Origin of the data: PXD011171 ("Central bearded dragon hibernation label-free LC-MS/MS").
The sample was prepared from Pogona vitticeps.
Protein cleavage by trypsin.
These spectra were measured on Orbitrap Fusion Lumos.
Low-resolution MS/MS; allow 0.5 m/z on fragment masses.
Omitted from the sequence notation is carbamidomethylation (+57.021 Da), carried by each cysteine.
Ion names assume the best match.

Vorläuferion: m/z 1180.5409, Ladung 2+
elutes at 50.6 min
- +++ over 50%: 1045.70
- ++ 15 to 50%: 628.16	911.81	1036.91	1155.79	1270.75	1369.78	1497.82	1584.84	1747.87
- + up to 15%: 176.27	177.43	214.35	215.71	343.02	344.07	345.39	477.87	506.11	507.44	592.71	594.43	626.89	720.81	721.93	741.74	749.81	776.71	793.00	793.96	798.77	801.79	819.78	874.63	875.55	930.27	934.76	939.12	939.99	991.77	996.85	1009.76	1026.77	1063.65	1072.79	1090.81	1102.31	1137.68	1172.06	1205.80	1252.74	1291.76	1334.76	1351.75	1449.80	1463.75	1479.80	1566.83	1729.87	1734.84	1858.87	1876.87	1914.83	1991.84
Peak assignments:
1270.75: y10
1369.78: y11
1584.84: y13
911.81: y7
1155.79: y9
1497.82: y12
1747.87: y14
626.89: y10-H2O++
1026.77: y8
939.12: y15++
798.77: y6
1991.84: y16
1876.87: y15
1449.80: b13
1090.81: b10
1205.80: b11
930.27: y15-H2O++
1734.84: b16
874.63: y14++
1137.68: y9-H2O
1566.83: y13-H2O
1252.74: y10-H2O
996.85: y16++
1351.75: y11-H2O
741.74: y5
1072.79: b10-H2O
749.81: y12++
1334.76: b12
1729.87: y14-H2O
1858.87: y15-H2O
1479.80: y12-H2O
991.77: b9
Leading candidate: SAIPDEYSKVDEDLGDYCKR [firm]
Molecular formula: C100H154N26O38S | Mass error: +1.5 ppm | Source protein: 2',3'-cyclic-nucleotide 3'-phosphodiesterase (CNP, A0A6J0V362) | Residues: 135-154 | Protein's organism: Pogona vitticeps | Measured neutral mass: 2359.067 Da